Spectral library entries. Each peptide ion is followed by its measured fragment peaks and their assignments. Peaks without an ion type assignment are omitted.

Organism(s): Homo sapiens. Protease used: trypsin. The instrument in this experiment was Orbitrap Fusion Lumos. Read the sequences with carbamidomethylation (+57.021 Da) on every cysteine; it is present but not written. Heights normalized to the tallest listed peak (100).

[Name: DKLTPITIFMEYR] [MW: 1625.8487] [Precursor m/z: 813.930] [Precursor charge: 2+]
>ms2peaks
    m/z: 136.076; relInt: 2; id: imm(Y)
    m/z: 175.119; relInt: 4; id: y1
    m/z: 183.149; relInt: 4; id: int(PI-CO)
    m/z: 211.144; relInt: 2; id: int(PI)
    m/z: 215.139; relInt: 3; id: int(LT)
    m/z: 226.119; relInt: 12; id: b2-H2O
    m/z: 227.102; relInt: 1; id: b2-NH3
    m/z: 244.129; relInt: 9; id: b2
    m/z: 294.181; relInt: 2; id: int(LTP-H2O)
    m/z: 312.192; relInt: 3; id: int(LTP)
    m/z: 329.219; relInt: 2; id: a3
    m/z: 338.183; relInt: 9; id: y2
    m/z: 339.203; relInt: 16; id: b3-H2O
    m/z: 343.234; relInt: 3; id: int(KLT)
    m/z: 357.214; relInt: 10; id: b3
    m/z: 413.239; relInt: 2; id: int(TPIT)
    m/z: 425.273; relInt: 1; id: int(LTPI)
    m/z: 430.267; relInt: 3; id: a4
    m/z: 440.251; relInt: 6; id: b4-H2O
    m/z: 458.262; relInt: 14; id: b4
    m/z: 585.306; relInt: 2; id: y9++
    m/z: 598.265; relInt: 2; id: y4
    m/z: 728.307; relInt: 1; id: y5-NH3
    m/z: 745.334; relInt: 6; id: y5
    m/z: 804.925; relInt: 2; id: prec-H2O++
    m/z: 805.429; relInt: 3; id: prec-H2O++ M+1
    m/z: 858.417; relInt: 5; id: y6
    m/z: 959.466; relInt: 15; id: y7
    m/z: 1072.543; relInt: 5; id: y8
    m/z: 1152.578; relInt: 2; id: y9-NH3
    m/z: 1169.599; relInt: 100; id: y9
    m/z: 1252.643; relInt: 1; id: y10-H2O
    m/z: 1270.648; relInt: 27; id: y10
    m/z: 1383.730; relInt: 15; id: y11
Estimated confidence: 0.99

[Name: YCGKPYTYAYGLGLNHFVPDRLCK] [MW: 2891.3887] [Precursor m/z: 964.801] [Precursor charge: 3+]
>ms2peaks
    m/z: 186.123; relInt: 56; id: int(GK)
    m/z: 218.058; relInt: 11; id: int(CG)
    m/z: 233.127; relInt: 19; id: int(PY-CO)
    m/z: 261.123; relInt: 14; id: int(PY)
    m/z: 290.113; relInt: 45; id: y2-NH3
    m/z: 296.105; relInt: 20; id: a2
    m/z: 324.100; relInt: 79; id: b2
    m/z: 344.159; relInt: 16; id: int(PYT-H2O)
    m/z: 346.154; relInt: 40; id: int(CGK)
    m/z: 362.170; relInt: 21; id: int(PYT)
    m/z: 381.122; relInt: 26; id: b3
    m/z: 509.213; relInt: 22; id: b4
    m/z: 576.328; relInt: 26; id: y4
    m/z: 586.304; relInt: 10; id: y9++
    m/z: 596.268; relInt: 13; id: int(PYTYA)
    m/z: 606.272; relInt: 7; id: b5
    m/z: 728.379; relInt: 7; id: y12++
    m/z: 771.383; relInt: 12; id: y6-NH3
    m/z: 788.407; relInt: 100; id: y6
    m/z: 813.426; relInt: 10; id: y14++
    m/z: 887.476; relInt: 50; id: y7
    m/z: 894.960; relInt: 9; id: y15++
    m/z: 1034.542; relInt: 52; id: y8
    m/z: 1104.482; relInt: 7; id: b9
    m/z: 1171.603; relInt: 29; id: y9
    m/z: 1183.583; relInt: 9; id: y20-H2O++
    m/z: 1184.085; relInt: 15; id: y20-NH3++
    m/z: 1184.590; relInt: 30; id: y20-NH3++ M+1
    m/z: 1192.595; relInt: 87; id: y20++
    m/z: 1285.155; relInt: 8; id: y22++
    m/z: 1285.649; relInt: 37; id: y10
    m/z: 1455.749; relInt: 29; id: y12
    m/z: 1625.851; relInt: 28; id: y14
    m/z: 1788.928; relInt: 17; id: y15
Estimated confidence: 0.99